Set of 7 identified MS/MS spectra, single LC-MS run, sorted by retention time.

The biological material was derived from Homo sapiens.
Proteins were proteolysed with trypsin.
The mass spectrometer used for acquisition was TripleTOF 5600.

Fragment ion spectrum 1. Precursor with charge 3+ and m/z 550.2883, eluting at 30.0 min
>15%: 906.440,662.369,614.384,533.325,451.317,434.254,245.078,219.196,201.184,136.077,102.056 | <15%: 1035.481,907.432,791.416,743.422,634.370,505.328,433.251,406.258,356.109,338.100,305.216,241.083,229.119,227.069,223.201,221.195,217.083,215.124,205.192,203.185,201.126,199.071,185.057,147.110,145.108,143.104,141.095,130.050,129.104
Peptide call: (itraq8)-EVEEDEYK(itraq8)
Certainty: 99%
Labelled peaks:
102.056 imm(E)
136.077 imm(Y)
217.083 internal-ED-CO
227.069 internal-ED-H2O
229.119 internal-VE
245.078 internal-ED
305.216 cleaved tag
406.258 a1
434.254 b1
451.317 y1
505.328 a2
533.325 b2
614.384 y2
634.370 a3
662.369 b3
743.422 y3
791.416 b4
906.440 b5
1035.481 b6

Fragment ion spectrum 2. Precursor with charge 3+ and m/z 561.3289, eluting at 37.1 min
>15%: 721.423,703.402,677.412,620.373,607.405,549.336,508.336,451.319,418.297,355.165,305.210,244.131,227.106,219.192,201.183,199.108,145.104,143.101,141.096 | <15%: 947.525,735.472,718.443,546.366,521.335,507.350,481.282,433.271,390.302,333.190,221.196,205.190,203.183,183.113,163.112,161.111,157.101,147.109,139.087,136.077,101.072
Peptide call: (itraq8)-IMATPEQVGK(itraq8)
Certainty: 99%
Labelled peaks:
101.072 imm(Q)
199.108 internal-TP
305.210 cleaved tag
390.302 a1
418.297 b1
451.319 y1
481.282 y6(2+)
508.336 y2
521.335 a2
549.336 b2
607.405 y3
620.373 b3
703.402 b4-H2O
718.443 y4-NH3
721.423 b4
735.472 y4
947.525 b6

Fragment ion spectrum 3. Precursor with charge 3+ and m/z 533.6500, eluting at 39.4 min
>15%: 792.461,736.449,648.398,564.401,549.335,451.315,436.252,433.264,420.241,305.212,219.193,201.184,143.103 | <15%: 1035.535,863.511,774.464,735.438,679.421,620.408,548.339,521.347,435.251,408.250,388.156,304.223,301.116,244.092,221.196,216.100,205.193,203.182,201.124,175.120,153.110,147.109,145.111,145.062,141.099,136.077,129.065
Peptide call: (itraq8)-MLVSGAGDIK(itraq8)
Certainty: 99%
Labelled peaks:
129.065 internal-GA
145.062 internal-SG
216.100 internal-SGA
244.092 internal-AGD
301.116 internal-GAGD
305.212 cleaved tag
408.250 a1
436.252 b1
451.315 y1
521.347 a2
549.335 b2
564.401 y2
620.408 a3
648.398 b3
679.421 y3
735.438 b4
736.449 y4
792.461 b5
863.511 b6
1035.535 b8

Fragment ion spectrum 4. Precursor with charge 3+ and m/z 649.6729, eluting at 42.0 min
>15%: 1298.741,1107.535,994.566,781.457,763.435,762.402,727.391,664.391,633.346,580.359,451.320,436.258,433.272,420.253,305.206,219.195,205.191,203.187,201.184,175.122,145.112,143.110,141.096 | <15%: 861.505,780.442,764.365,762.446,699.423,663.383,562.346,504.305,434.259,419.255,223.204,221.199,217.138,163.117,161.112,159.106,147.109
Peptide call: (itraq8)-QAEMLDDLM(ox)EK(itraq8)
Certainty: 98%
Labelled peaks:
433.272 b1
451.320 y1
504.305 b2
562.346 y2-H2O
580.359 y2
633.346 b3
727.391 y3
1107.535 b7

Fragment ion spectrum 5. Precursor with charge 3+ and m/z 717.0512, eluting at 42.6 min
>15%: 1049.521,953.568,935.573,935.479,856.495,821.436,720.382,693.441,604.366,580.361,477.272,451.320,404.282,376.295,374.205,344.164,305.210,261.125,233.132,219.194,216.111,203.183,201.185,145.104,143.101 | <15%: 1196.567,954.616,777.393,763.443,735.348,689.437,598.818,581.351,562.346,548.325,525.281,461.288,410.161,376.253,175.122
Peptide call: (itraq8)-VGSGDTNNFPYLEK(itraq8)
Certainty: 99%
Labelled peaks:
261.125 internal-PY
305.210 cleaved tag
374.205 internal-PYL
404.282 b1
451.320 y1
548.325 b3
562.346 y2-H2O
580.361 y2
693.441 y3
720.382 b5
821.436 b6
856.495 y4
935.479 b7
953.568 y5
1049.521 b8
1196.567 b9

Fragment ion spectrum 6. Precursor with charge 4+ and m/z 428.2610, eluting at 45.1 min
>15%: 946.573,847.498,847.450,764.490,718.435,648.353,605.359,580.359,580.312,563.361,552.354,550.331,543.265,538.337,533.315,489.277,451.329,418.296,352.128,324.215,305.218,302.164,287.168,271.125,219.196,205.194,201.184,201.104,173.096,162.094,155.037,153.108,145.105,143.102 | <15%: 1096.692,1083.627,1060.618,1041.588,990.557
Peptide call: (itraq8)-VSGGLEVLAEK(itraq8)
Certainty: 90%
Labelled peaks:
580.359 y2
605.359 b4
718.435 b5
764.490 y4
847.498 b6

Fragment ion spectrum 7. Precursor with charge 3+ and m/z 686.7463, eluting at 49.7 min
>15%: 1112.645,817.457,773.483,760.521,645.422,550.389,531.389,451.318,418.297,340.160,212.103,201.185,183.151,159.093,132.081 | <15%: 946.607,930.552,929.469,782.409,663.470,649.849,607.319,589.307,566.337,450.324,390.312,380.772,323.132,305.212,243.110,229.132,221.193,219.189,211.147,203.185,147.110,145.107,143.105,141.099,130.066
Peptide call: (itraq8)-LLNQPNQWPLVK(itraq8)
Certainty: 99%
Labelled peaks:
159.093 imm(W)
212.103 internal-PN
243.110 internal-NQ
305.212 cleaved tag
340.160 internal-NQP
380.772 y4(2+)
418.297 b1
451.318 y1
531.389 b2
550.389 y2
645.422 b3
663.470 y3
760.521 y4
773.483 b4
946.607 y5
1112.645 b7